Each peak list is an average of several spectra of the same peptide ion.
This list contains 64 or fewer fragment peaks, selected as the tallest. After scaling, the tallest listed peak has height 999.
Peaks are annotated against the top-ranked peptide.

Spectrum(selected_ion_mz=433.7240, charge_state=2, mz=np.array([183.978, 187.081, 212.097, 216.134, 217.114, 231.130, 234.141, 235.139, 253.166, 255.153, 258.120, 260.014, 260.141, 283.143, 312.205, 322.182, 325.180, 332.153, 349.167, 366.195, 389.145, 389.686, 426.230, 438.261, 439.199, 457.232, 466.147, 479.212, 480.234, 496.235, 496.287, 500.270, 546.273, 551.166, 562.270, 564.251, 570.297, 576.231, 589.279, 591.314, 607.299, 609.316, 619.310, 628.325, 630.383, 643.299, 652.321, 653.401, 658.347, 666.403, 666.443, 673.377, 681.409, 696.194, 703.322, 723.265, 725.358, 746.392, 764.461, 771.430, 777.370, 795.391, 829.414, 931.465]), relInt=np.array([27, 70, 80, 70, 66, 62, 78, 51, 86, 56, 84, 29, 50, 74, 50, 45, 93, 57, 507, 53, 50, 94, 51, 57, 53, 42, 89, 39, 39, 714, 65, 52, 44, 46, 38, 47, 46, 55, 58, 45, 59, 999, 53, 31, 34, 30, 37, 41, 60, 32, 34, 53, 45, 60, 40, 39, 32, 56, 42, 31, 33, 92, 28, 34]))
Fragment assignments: 234.14 y2 +SK | 349.17 y3 +N(deam) | 496.24 y4 +F | 609.32 y5 +I | 795.39 y6 +W | 258.12 b2 +AW | 216.13 y2-H2O | 217.11 y2-NH3 | 479.21 y4-NH3 | 389.69 y6-NH3²⁺
Plausible peptides:
  AWIFN(deam)SK | secure

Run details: The sample is from Zea mays. Which fragmentation method? CID.